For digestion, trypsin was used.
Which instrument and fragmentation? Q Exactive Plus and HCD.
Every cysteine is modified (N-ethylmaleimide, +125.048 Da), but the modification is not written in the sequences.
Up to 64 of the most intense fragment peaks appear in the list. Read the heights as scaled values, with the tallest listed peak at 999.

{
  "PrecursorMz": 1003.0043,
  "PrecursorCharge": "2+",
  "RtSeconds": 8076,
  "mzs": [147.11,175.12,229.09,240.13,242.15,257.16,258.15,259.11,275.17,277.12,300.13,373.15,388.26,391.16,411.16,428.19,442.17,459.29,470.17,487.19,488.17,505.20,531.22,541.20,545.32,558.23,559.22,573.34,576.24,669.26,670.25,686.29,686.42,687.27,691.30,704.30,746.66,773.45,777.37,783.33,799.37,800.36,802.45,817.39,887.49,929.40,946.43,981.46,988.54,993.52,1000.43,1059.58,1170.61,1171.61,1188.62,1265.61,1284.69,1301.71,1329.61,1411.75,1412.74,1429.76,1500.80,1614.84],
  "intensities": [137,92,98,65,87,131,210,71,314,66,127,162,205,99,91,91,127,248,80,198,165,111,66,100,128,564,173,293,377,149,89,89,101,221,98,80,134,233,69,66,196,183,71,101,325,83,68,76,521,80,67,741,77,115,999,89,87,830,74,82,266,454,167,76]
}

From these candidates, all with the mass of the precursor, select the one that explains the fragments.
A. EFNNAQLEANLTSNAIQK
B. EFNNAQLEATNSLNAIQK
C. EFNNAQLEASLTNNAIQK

Option: B; peptide: EFNNAQLEATNSLNAIQK.

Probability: 99%
Labelled peaks:
y11	1188.62
y12	1301.71
y10	1059.58
b5-H2O	558.23
y9	988.54
y13	1429.76
b5	576.24
y8	887.49
y2	275.17
y5	573.34
y13-NH3	1412.74
y4	459.29
y7	773.45
b6-NH3	687.27
y2-NH3	258.15
y3	388.26
b4-H2O	487.19
b7-H2O	799.37
b7-NH3	800.36
b5-NH3	559.22
y14	1500.80
b4-NH3	488.17
b3-H2O	373.15
y1	147.11
y2-H2O	257.16
int(NNA)	300.13
b4	505.20
b7	817.39
y6	686.42
b3	391.16
int(NN)	229.09
int(NNAQ)	428.19
b6-H2O	686.29
int(QL)	242.15
y12-NH3	1284.69
b8-NH3	929.40
y13-H2O	1411.75
b6	704.30
y11-H2O	1170.61
y15	1614.84
b2-H2O	259.11
b8	946.43
b9-NH3	1000.43
b2	277.12